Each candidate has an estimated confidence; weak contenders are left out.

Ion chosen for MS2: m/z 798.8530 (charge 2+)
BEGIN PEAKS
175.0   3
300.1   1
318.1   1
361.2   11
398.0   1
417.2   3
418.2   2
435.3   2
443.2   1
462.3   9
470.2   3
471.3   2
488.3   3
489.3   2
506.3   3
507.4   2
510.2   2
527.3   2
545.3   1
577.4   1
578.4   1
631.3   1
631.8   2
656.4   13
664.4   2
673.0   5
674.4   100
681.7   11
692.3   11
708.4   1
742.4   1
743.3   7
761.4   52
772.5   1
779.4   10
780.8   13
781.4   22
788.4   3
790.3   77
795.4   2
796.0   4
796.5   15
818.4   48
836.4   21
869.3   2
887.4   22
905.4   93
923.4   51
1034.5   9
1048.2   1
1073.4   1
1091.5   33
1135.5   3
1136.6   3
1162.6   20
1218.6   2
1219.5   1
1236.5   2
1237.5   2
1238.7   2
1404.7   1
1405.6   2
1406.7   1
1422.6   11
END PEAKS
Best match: FSTVAGESGSPDTWR, 99%
Monoisotopic mass: 1595.7216 Da
Protein match: catalase (dsmv_2259, S7V3N6)
Location: 94-108
Protein's organism: Desulfococcus multivorans
Observed mass: 1595.691 Da
Residues the ladder does not order: F1-S2, P11-D12
Peak labels: y(1)+ = 175.0; y(2)+ = 361.2; b(4)-H2O+ = 417.2; b(4)+ = 435.3; y(3)+ = 462.3; b(5)-H2O+ = 488.3; b(5)+ = 506.3; b(6)-H2O+ = 545.3; y(12)++ = 631.8; y(5)-H2O+ = 656.4; a(7)+ = 664.4; y(13)-H2O++ = 673.0; y(5)+ = 674.4; y(13)++ = 681.7; b(7)+ = 692.3; y(6)-H2O+ = 743.3; y(6)+ = 761.4; b(8)+ = 779.4; p-H2O++ = 790.3; y(7)+ = 818.4; b(9)+ = 836.4; y(8)-H2O+ = 887.4; y(8)+ = 905.4; b(10)+ = 923.4; y(9)+ = 1034.5; y(10)+ = 1091.5; b(12)+ = 1135.5; b(12)+ iso1 = 1136.6; y(11)+ = 1162.6; b(13)-H2O+ = 1218.6; b(13)-H2O+ iso1 = 1219.5; b(13)+ = 1236.5; b(13)+ iso1 = 1237.5; b(14)-NH3+ = 1405.6; b(14)-NH3+ iso1 = 1406.7; b(14)+ = 1422.6

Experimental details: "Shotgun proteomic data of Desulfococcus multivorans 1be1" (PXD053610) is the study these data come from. Sampled organism(s): Desulfococcus multivorans DSM 2059. The sample: strain: 1be1 (DSM 2059); material: cells; extract: whole-cell lysate, tryptic digest (soluble proteins, shotgun). The proteins underwent trypsin digestion. MS/MS acquired on Bruker Daltonics amaZon series. Fragment masses are of low resolution, good to about 0.5 m/z.